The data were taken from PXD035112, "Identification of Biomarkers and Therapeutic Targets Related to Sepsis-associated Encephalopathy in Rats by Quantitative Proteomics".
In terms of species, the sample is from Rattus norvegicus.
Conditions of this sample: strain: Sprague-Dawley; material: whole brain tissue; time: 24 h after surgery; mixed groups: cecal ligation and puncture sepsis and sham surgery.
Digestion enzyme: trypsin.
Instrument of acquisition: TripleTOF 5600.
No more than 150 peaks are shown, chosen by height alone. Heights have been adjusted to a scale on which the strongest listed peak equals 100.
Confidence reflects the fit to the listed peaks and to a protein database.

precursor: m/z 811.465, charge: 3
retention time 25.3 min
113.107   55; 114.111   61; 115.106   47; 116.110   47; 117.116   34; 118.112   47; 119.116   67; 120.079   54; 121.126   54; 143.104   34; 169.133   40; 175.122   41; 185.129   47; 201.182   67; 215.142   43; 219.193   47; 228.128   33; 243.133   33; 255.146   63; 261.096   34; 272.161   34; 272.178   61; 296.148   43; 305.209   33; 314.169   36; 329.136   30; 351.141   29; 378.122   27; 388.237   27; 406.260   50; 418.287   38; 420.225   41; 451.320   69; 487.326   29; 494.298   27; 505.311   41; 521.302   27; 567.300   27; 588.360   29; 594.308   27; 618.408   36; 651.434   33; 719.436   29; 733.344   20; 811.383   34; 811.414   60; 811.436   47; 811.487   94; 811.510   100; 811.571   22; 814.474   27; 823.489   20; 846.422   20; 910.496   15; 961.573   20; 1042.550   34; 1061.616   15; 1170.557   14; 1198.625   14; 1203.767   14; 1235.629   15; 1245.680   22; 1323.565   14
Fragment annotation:
113.11 reporter
114.11 reporter
115.11 reporter
116.11 reporter
117.12 reporter
118.11 reporter
119.12 reporter
175.12 y1
305.21 tag ion
406.26 b1
420.23 y4
487.33 b2-H2O
618.41 b3
733.34 y7
846.42 y8
1042.55 y10
1245.68 b10-NH3
Suggested sequence: [iTRAQ8plex]-TVLTGTSVQAQPVLPTDSASR
Assignment confidence: high, 90%
Next best: none in contention
PTMs: an iTRAQ 8-plex tag on the N-terminus | Monoisotopic mass: 2431.3225 Da | Protein: Brevican core protein (Bcan, P55068) | Location: 594-614 | Neutral mass: 2431.373 Da | Order not shown by the fragments: V2-L3, T4-Q11, P12-V13, P15-D17, S18-S20